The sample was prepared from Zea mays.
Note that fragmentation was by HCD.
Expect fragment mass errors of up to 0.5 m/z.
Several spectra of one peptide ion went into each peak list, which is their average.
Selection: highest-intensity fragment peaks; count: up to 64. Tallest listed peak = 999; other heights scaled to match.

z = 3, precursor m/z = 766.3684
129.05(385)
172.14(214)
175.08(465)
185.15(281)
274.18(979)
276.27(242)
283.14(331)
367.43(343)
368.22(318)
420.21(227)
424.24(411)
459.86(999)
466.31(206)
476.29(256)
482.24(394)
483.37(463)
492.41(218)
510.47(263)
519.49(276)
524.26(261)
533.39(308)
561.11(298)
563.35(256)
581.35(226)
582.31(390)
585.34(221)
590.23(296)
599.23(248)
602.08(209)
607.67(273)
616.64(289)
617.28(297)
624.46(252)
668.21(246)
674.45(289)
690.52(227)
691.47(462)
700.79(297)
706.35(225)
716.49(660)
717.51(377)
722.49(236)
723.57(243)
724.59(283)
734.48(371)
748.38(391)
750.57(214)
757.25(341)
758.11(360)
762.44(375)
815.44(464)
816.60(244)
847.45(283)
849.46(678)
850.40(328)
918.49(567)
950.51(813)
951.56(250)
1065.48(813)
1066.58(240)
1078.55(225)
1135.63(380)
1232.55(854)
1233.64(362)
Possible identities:
  PSSHTSHLAFPGQTSATNSDVR (prob. 0.99)
Cleavages seen: 15 of 21
Residues whose order the peaks leave open: P1-S2, S3-T5, S6-L8, S19-D20
Labelled peaks:
mz,ion
175.08,y(1)
185.15,b(2)
274.18,y(2)
424.24,b(8)++
459.86,b(9)++
476.29,y(4)
492.41,b(5)-H2O
510.47,b(5)
533.39,b(10)++
590.23,y(5)
617.28,y(12)++
674.45,b(13)++ or y(6)-NH3
690.52,y(13)++
691.47,y(6)
706.35,a(7)
734.48,b(7) or y(21)+++
762.44,y(7)
847.45,b(8)
849.46,y(8)
850.40,y(8) iso1
918.49,b(9)
950.51,y(9)
951.56,y(9) iso1
1065.48,b(10)
1066.58,b(10) iso1
1078.55,y(10)
1135.63,y(11)
1232.55,y(12)
1233.64,y(12) iso1